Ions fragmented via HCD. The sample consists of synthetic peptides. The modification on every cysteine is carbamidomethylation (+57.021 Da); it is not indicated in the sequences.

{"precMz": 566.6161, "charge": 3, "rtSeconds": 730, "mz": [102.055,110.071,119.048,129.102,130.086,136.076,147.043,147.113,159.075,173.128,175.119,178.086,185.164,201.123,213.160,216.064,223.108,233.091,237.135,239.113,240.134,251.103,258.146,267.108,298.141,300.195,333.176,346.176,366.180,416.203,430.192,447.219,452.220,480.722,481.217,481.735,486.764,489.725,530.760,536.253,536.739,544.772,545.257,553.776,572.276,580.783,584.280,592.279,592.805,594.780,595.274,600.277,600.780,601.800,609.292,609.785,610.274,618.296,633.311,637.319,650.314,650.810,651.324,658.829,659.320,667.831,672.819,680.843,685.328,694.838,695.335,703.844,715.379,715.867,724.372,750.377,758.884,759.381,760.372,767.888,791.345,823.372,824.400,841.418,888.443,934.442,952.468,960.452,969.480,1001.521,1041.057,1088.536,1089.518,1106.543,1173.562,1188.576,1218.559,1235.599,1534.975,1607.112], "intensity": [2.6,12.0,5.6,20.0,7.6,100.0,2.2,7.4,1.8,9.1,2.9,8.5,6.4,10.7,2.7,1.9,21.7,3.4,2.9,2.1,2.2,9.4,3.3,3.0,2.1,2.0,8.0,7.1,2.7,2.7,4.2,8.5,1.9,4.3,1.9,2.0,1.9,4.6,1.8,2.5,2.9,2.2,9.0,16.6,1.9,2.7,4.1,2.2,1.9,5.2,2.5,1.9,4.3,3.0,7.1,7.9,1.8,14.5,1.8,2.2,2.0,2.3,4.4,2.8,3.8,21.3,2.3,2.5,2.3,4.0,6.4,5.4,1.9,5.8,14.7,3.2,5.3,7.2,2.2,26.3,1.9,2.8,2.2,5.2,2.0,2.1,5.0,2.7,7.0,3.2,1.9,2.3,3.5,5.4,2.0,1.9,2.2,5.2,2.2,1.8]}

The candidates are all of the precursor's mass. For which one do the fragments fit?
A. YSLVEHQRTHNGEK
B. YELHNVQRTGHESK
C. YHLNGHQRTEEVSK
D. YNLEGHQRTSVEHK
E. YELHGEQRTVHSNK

Final answer: A, YSLVEHQRTHNGEK. Match counts for b and y ions: 15 for A, 2 for B, 2 for C, 2 for D and 3 for E.

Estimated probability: 99%
Labelled peaks:
- 147.113: y1
- 333.176: y3
- 447.219: y4
- 584.280: y5
- 685.328: y6
- 841.418: y7
- 969.480: y8
- 1106.543: y9
- 553.776: y9++
- 1235.599: y10
- 618.296: y10++
- 667.831: y11++
- 724.372: y12++
- 767.888: y13++
- 251.103: b2
- 129.102: y1-H2O
- 130.086: y1-NH3
- 258.146: y2-H2O
- 430.192: y4-NH3
- 824.400: y7-NH3
- 952.468: y8-NH3
- 1088.536: y9-H2O
- 1089.518: y9-NH3
- 544.772: y9-H2O++
- 545.257: y9-NH3++
- 1218.559: y10-NH3
- 609.292: y10-H2O++
- 609.785: y10-NH3++
- 658.829: y11-H2O++
- 659.320: y11-NH3++
- 715.867: y12-NH3++
- 758.884: y13-H2O++
- 759.381: y13-NH3++
- 233.091: b2-H2O
- 346.176: b3-H2O
- 223.108: a2
- 173.128: internal SL-CO
- 185.164: internal LV-CO
- 201.123: internal SL
- 213.160: internal LV
- 239.113: internal TH
- 267.108: internal EH
- 102.055: immonium E
- 110.071: immonium H
- 136.076: immonium Y